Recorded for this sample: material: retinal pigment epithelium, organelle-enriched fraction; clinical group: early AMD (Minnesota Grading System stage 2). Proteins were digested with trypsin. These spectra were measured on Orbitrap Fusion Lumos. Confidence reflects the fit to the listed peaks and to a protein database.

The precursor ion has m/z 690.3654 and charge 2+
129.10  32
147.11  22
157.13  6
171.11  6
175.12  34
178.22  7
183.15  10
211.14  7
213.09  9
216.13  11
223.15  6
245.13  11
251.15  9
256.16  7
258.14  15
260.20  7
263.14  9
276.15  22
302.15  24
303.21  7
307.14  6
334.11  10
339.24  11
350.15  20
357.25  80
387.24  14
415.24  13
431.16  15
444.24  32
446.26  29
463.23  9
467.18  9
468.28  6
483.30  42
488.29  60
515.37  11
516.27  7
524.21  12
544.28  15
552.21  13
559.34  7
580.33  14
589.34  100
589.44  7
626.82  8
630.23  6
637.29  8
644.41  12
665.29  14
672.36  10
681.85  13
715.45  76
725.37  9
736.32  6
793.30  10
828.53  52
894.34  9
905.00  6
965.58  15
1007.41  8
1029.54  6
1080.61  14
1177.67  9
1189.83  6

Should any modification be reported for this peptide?
Negative.

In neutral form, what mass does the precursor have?
1378.716 Da, where the mass equals 2 times (m/z − 1.00728).

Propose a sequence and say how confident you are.
SDPDHLAELVKR
Confidence in the match: secure
Other contenders: nothing close

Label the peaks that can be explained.
y1+ at 175.12, y2+ at 303.21, int. PDH at 350.15, int. PDHL at 463.23, y8++ at 483.30, y4+ at 515.37, a5+ at 524.21, b5+ at 552.21, y10-H2O++ at 580.33, y10++ at 589.34, a6+ at 637.29, y5+ at 644.41, b6+ at 665.29, p-NH3++ at 681.85, y6+ at 715.45, b7+ at 736.32, y7+ at 828.53, y8+ at 965.58, y9+ at 1080.61, y10+ at 1177.67
Probably mixed in: ENELTYYC[Carbamidomethyl]C[Carbamidomethyl]K (2+), giving y1+ at 147.11, y2+ at 307.14, y3+ at 467.18, y4+ at 630.23, y5+ at 793.30, y6+ at 894.34